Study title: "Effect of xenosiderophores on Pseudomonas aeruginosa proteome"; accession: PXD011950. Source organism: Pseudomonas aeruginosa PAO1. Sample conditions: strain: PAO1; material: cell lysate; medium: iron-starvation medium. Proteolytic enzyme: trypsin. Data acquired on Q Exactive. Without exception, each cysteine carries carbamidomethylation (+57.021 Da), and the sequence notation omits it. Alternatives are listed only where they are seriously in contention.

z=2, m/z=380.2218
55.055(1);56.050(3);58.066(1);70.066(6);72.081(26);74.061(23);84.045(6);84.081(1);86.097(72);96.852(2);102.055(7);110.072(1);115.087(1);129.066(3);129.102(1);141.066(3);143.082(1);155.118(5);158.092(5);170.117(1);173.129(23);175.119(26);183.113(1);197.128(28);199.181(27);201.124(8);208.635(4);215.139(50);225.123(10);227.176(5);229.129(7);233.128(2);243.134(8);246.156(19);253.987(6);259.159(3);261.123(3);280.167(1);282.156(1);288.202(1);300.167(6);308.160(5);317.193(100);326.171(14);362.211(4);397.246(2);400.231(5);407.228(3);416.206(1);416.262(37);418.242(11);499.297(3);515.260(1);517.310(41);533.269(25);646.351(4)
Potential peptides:
  ELTVAAR (0.75)
Assignments: 175.12 y1; 246.16 y2; 317.19 y3; 416.26 y4; 208.64 y4 2+; 517.31 y5; 259.16 y5 2+; 243.13 b2; 158.09 y1-NH3; 229.13 y2-NH3; 300.17 y3-NH3; 499.30 y5-H2O; 225.12 b2-H2O; 326.17 b3-H2O; 102.06 a1; 215.14 a2; 115.09 AA-CO internal; 143.08 AA internal; 173.13 TV-CO internal; 183.11 TV-H2O internal; 201.12 TV internal; 72.08 imm(V); 74.06 imm(T); 84.05 imm(E-H2O); 86.10 imm(L/I)